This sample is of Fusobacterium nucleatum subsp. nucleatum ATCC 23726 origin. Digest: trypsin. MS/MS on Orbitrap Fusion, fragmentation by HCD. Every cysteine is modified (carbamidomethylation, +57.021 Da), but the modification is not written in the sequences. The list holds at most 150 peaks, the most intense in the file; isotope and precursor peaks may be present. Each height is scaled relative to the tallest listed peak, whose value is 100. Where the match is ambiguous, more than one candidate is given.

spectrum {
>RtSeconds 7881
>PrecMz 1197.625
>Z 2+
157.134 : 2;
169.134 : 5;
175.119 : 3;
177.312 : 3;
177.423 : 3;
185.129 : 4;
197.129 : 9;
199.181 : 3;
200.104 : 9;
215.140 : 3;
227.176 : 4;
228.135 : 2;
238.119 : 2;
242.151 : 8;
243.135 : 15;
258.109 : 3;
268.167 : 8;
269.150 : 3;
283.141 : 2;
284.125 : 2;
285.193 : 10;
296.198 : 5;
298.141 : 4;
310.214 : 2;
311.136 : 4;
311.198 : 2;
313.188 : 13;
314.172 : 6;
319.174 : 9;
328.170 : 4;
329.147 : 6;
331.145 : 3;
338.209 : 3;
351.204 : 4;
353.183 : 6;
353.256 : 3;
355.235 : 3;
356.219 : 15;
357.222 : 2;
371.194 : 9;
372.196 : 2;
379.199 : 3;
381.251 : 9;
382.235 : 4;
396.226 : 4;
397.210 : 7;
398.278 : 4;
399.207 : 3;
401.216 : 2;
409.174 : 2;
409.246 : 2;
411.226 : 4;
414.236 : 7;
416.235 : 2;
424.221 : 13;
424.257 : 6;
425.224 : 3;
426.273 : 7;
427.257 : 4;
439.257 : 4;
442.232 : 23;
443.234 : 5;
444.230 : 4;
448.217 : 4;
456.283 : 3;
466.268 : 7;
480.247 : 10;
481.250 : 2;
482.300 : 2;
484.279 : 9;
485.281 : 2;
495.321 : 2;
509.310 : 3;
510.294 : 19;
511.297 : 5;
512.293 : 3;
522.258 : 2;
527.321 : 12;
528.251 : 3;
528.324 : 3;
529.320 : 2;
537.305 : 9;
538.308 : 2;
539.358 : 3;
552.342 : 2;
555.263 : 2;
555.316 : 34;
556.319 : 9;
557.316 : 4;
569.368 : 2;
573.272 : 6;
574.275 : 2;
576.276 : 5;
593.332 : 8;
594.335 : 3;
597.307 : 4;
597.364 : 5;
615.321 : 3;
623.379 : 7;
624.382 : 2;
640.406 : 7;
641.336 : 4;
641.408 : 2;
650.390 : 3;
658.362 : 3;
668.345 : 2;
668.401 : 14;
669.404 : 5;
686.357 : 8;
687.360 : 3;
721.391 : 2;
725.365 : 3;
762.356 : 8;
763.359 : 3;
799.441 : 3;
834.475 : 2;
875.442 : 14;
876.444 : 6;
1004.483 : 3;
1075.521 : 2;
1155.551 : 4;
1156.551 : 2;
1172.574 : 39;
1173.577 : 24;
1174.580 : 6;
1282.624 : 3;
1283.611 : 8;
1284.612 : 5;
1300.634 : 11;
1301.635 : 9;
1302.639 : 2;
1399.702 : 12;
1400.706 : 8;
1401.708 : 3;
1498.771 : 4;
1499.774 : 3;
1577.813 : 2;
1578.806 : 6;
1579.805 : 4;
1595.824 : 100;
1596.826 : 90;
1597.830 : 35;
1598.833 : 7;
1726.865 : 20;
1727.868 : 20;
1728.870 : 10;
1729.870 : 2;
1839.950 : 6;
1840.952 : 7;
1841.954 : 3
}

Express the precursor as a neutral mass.
Applying (m/z − 1.00728) × 2 yields 2393.235 Da.

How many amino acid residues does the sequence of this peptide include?
22 amino acid residues.

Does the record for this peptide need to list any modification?
No, nothing to report.

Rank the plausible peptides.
{"AGALELLMPVVQPAELWQESGR": "99%"}

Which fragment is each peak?
1595.824 [y14]; 1596.826 [y14 M+1]; 1172.574 [y10]; 1597.830 [y14 M+2]; 555.316 [b6]; 1173.577 [y10 M+1]; 442.232 [b5]; 1726.865 [y15]; 1727.868 [y15 M+1]; 243.135 [int(LE)]; 356.219 [int(LEL)]; 875.442 [y7]; 668.401 [b7]; 424.221 [b5-H2O]; 313.188 [b4]; 527.321 [a6]; 1399.702 [y12]; 1300.634 [y11]; 285.193 [a4]; 1728.870 [y15 M+2]; 537.305 [b6-H2O]; 197.129 [int(PV)]; 556.319 [b6 M+1]; 200.104 [b3]; 319.174 [y3]; 1301.635 [y11 M+1]; 371.194 [int(GALE)]; 1400.706 [y12 M+1]; 762.356 [y6]; 1283.611 [y11-NH3]; 242.151 [int(GAL)]; 414.236 [a5]; 640.406 [a7]; 1598.833 [y14 M+3]; 1840.952 [y16 M+1]; 1839.950 [y16]; 314.172 [int(ALE)]; 1174.580 [y10 M+2]; 424.257 [int(PVVQ)]; 876.444 [y7 M+1]; 1578.806 [y14-NH3]; 169.134 [int(PV-CO)]; 576.276 [y5]; 1284.612 [y11-NH3 M+1]; 669.404 [b7 M+1]; 443.234 [b5 M+1]; 296.198 [int(PVV)]; 448.217 [y4]; 298.141 [int(PAE)]; 1579.805 [y14-NH3 M+1]; 411.226 [int(PAEL)]; 597.307 [int(PAELW)]; 1155.551 [y10-NH3]; 1498.771 [y13]; 185.129 [int(AL)]; 227.176 [int(LL)]; 427.257 [int(ALEL)]; 396.226 [int(VQPA)]; 328.170 [int(MPV)]; 215.140 [int(LE-CO)]; 1841.954 [y16 M+2]; 175.119 [y1]; 799.441 [b8]; 650.390 [b7-H2O]; 1499.774 [y13 M+1]; 338.209 [int(LEL-H2O)]; 1401.708 [y12 M+2]; 199.181 [int(LL-CO)]; 528.324 [a6 M+1]; 1282.624 [y11-H2O]; 258.109 [int(QE)]; 725.365 [int(PAELWQ)]; 425.224 [b5-H2O M+1]; 763.359 [y6 M+1]; 1004.483 [y8]; 1302.639 [y11 M+2]; 641.408 [a7 M+1]; 357.222 [int(LEL) M+1]; 538.308 [b6-H2O M+1]; 1075.521 [y9]; 1156.551 [y10-NH3 M+1]; 1729.870 [y15 M+3]; 1577.813 [y14-H2O]; 157.134 [int(AL-CO)]; 372.196 [int(GALE) M+1]; 228.135 [int(VQ)]

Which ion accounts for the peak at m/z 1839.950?
You are looking at y16 at m/z 1839.950, which corresponds to the last 16 residues (LMPVVQPAELWQESGR), charge 1+.

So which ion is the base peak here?
It is y14 at m/z 1595.824: the last 14 residues (PVVQPAELWQESGR), charge 1+.